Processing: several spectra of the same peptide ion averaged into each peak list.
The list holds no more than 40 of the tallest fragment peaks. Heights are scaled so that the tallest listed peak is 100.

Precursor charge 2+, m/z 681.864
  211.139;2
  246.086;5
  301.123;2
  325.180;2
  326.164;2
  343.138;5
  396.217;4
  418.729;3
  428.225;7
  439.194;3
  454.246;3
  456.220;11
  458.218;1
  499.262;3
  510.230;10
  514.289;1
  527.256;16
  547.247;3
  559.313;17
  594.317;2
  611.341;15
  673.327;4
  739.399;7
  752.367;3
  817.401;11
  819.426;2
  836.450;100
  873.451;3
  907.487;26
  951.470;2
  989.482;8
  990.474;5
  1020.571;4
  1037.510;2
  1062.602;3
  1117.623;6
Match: MNPLAPGAPPLER
How sure: firm
Theoretical neutral mass: 1361.7126 Da; Residues whose order the peaks leave open: M1-N2, G7-A8, P10-R13
Peak identities: 836.450 -> y8 | 907.487 -> y9 | 559.313 -> y11²⁺ | 527.256 -> b5 | 611.341 -> y5 | 456.220 -> b4 | 510.230 -> b5-NH3 | 428.225 -> a4 | 739.399 -> y7 | 1117.623 -> y11 | 343.138 -> b3 | 246.086 -> b2 | 396.217 -> internal NPLA | 1020.571 -> y10 | 418.729 -> y8²⁺ | 499.262 -> a5 | 454.246 -> y9²⁺ | 752.367 -> b8 | 439.194 -> b4-NH3 | 211.139 -> internal PL | 819.426 -> y8-NH3 | 325.180 -> internal NPL | 594.317 -> y5-NH3 | 514.289 -> y4

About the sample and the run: In terms of species, the sample is from Zea mays. Dissociation method: CID.